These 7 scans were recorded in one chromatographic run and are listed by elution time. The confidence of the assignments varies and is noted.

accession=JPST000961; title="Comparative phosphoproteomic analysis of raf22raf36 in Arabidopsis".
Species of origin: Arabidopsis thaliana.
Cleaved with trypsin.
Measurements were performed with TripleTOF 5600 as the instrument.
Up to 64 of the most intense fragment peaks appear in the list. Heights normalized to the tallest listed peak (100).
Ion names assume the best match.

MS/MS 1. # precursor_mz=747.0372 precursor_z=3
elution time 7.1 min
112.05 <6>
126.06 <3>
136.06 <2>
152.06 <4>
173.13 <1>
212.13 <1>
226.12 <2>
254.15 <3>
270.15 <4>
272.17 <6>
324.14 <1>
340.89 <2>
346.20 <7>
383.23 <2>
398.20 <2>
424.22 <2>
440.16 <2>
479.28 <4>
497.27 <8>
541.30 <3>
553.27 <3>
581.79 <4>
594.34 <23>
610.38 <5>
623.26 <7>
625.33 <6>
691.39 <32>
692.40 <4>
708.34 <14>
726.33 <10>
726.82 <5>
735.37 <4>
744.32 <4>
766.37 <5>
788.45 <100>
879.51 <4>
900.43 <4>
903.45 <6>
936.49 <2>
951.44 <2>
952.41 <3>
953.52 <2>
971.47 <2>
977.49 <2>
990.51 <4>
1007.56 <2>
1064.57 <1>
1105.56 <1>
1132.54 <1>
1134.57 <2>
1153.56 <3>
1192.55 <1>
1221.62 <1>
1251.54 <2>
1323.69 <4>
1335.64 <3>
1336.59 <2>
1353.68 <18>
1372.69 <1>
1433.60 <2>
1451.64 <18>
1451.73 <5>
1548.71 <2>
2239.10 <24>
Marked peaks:
226.12,internal PQ
270.15,b3-H3PO4
272.17,y2
346.20,y6^2+
383.23,b4-H3PO4
398.20,internal PTAQ
497.27,y4
553.27,b10^2+
581.79,b11^2+
594.34,y5
610.38,b6-H3PO4
691.39,y6
708.34,b6
726.33,b14^2+
766.37,y15^2+
788.45,y7
879.51,b9-H3PO4
903.45,y8
936.49,y18^2+
977.49,b9
990.51,y9
1007.56,b10-H3PO4
1064.57,b11-H3PO4
1134.57,y11
1353.68,b14-H3PO4
1451.64,b14
1548.71,b15
2239.10,p
Assignment: LSS(+79.97)IARPTAQGSSDPPPPQPR [low]; LS(+79.97)SIARPTAQGSSDPPPPQPR [very low]
Neutral mass: 2238.090 Da

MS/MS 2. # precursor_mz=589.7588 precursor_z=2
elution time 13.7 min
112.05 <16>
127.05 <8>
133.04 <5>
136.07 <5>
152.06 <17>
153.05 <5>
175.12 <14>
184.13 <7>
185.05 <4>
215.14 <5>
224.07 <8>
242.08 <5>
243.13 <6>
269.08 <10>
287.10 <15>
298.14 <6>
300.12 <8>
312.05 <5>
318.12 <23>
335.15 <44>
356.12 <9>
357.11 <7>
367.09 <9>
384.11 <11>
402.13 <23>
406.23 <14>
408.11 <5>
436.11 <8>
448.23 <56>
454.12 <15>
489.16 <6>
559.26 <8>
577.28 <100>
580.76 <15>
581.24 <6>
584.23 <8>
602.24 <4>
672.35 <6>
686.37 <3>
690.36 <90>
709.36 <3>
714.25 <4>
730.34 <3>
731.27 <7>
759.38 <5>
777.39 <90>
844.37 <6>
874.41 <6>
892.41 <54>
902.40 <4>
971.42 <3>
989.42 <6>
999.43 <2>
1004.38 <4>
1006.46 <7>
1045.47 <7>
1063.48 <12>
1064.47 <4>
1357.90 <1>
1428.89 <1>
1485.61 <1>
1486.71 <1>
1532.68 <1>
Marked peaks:
133.04,imm. C(cam)
175.12,y1
269.08,b3-H2O
287.10,b3
318.12,y2-NH3
335.15,y2
384.11,b4-H2O
402.13,b4
448.23,y3
489.16,b5
559.26,y4-H2O
577.28,y4
580.76,p-H2O^2+
581.24,p-NH3^2+
584.23,b6-H2O
602.24,b6
672.35,y5-H2O
690.36,y5
714.25,b7-NH3
731.27,b7
759.38,y6-H2O
777.39,y6
844.37,b8
874.41,y7-H2O
892.41,y7
989.42,y8-NH3
1006.46,y8
1045.47,y9-H2O
1063.48,y9
Assignment: N(+0.98)GNDSLEIC(+57.02)R [very high]
Elemental formula: C45H75N15O20S
Calculated mass: 1177.5034 Da
Backbone bonds with an ion: 9 of 9
Neutral mass: 1177.503 Da

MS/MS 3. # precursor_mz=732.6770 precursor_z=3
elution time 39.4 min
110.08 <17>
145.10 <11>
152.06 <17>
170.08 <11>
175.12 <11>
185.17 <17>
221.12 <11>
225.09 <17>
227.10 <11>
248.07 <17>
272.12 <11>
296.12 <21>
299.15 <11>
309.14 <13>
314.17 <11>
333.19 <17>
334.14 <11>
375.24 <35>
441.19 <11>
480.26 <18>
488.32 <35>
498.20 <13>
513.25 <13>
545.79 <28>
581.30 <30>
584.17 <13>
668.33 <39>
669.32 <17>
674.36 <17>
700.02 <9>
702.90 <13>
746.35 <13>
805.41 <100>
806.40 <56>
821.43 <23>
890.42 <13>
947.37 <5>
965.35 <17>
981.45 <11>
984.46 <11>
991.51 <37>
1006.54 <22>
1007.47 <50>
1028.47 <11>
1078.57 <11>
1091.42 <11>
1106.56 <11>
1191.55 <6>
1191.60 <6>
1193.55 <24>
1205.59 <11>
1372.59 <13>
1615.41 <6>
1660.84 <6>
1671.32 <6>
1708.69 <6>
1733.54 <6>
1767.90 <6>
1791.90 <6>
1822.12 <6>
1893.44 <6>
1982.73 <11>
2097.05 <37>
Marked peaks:
185.17,a2
333.19,y3
480.26,y4
545.79,y10^2+
581.30,y5
668.33,y6
805.41,y7
991.51,y9
1007.47,b10-H3PO4
1106.56,b11-H3PO4
1205.59,y11
1372.59,y12
Assignment: VLSHAVSES(+79.97)DVSVHSTFASR as its M+1 isotope [very low]; VLS(+79.97)HAVSESDVSVHSTFASR as its M+1 isotope [very low]; VLSHAVS(+79.97)ESDVSVHSTFASR as its M+1 isotope [very low]
Neutral mass: 2195.009 Da (M+1 peak)

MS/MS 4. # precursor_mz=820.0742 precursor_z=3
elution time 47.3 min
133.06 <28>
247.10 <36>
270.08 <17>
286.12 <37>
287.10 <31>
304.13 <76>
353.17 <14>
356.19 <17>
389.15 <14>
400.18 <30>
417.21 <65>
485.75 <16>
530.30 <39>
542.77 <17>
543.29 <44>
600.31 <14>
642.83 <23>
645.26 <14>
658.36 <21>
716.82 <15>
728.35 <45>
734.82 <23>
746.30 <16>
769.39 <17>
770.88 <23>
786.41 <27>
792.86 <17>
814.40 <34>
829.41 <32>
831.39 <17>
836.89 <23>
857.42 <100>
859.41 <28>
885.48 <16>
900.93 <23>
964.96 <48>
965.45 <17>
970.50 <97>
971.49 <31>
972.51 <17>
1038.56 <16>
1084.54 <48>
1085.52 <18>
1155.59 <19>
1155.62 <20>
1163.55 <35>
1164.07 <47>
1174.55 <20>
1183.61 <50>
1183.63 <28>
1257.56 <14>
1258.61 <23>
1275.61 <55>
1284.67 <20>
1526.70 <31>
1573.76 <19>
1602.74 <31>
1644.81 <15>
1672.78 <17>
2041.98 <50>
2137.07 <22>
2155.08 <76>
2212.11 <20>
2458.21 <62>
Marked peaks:
133.06,y1
247.10,y2
287.10,y3-NH3
304.13,y3
389.15,internal C(+57.02)EV
400.18,y4-NH3
417.21,y4
485.75,b9^2+
530.30,y5
542.77,b10^2+
543.29,b5
600.31,b6
642.83,b12^2+
658.36,y6
769.39,y7-NH3
786.41,y7
814.40,p-NH3^3+
836.89,b15^2+
857.42,b8
885.48,y8
900.93,b16^2+
964.96,b17^2+
970.50,b9
1084.54,b10
1163.55,b21^2+
1174.55,y10
1183.61,b11
1275.61,y11
1284.67,b12
1573.76,b14
1644.81,a15
1672.78,b15
2041.98,b18
2137.07,b19-H2O
2155.08,b19
2212.11,b20
2458.21,p
Assignment: GRDTLGQEINVTC(+57.02)EVQQLLGNN [very high]
Elemental formula: C100H168N32O38S
Calculated mass: 2457.1918 Da
Backbone bonds with an ion: 15 of 21
Neutral mass: 2457.201 Da
Specificity: one end was not made by the enzyme

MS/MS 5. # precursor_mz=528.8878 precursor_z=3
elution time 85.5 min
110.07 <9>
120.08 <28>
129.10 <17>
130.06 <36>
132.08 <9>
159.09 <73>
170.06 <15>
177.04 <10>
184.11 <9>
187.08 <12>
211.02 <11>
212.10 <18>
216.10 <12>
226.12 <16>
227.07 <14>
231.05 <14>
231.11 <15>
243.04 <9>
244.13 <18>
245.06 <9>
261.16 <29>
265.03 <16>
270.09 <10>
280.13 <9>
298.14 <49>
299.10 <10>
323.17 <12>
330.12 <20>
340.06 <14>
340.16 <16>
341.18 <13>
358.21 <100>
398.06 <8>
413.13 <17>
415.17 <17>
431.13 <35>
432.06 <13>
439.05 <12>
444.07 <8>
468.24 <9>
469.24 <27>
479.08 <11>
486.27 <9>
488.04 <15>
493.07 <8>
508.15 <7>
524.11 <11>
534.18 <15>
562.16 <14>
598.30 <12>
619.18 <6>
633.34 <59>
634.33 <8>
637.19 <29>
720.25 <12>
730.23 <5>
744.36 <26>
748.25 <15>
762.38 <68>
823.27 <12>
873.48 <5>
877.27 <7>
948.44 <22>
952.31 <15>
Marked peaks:
120.08,imm. F
129.10,y1-H2O
159.09,imm. W
184.11,internal PN-CO
212.10,internal PN
226.12,internal QP
244.13,y2-NH3
261.16,y2
341.18,y3-NH3
358.21,y3
469.24,y4-NH3
486.27,y4
524.11,b2
619.18,b3-H2O
633.34,y5
637.19,b3
744.36,y6-H2O
762.38,y6
823.27,b4
948.44,y7
952.31,b5
Assignment: DC(+305.07)LWEFQPNK [high]
Elemental formula: C68H97N17O23S2
Calculated mass: 1583.6385 Da
Backbone bonds with an ion: 7 of 9
Neutral mass: 1583.642 Da

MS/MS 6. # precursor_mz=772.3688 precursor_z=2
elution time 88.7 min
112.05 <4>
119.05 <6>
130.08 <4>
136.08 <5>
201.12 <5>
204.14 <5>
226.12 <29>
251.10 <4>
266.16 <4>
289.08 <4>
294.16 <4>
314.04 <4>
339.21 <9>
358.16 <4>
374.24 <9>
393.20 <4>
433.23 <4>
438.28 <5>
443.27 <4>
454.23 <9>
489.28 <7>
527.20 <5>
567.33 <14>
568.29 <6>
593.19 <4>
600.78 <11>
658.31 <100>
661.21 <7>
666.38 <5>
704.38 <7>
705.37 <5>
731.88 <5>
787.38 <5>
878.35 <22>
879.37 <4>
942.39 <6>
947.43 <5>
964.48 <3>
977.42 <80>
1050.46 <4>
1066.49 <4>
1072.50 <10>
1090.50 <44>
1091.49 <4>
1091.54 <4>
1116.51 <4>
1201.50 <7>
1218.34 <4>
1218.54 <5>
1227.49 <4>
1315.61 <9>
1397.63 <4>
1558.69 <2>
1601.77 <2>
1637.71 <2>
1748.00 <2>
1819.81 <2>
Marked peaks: no assignments
Assignment: unknown
Neutral mass: 1542.723 Da

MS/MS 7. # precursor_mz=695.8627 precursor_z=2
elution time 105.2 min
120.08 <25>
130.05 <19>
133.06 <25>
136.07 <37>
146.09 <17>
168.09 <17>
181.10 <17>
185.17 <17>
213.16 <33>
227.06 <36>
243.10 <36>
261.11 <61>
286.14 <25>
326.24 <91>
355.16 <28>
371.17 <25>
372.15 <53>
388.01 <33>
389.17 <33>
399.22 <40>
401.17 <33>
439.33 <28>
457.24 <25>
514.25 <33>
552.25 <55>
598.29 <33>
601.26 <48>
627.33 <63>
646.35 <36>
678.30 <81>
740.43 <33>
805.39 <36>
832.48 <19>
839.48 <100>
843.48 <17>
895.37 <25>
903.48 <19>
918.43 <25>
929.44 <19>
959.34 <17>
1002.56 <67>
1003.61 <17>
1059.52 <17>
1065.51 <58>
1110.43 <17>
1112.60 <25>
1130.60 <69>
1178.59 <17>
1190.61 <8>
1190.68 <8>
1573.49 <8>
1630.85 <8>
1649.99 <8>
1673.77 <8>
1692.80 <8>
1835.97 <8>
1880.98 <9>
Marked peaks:
133.06,y1
136.07,imm. Y
185.17,a2
213.16,b2
243.10,y2-H2O
261.11,y2
286.14,internal LGD
326.24,b3
372.15,y3-NH3
389.17,y3
399.22,internal LLGD
439.33,b4
552.25,y4
839.48,b8
895.37,y7
1002.56,b9
1112.60,b10-H2O
1130.60,b10
Assignment: LVLLGDEVYQQN [very high]
Elemental formula: C62H99N15O21
Calculated mass: 1389.7140 Da
Backbone bonds with an ion: 8 of 11
Neutral mass: 1389.711 Da
Specificity: one end was not made by the enzyme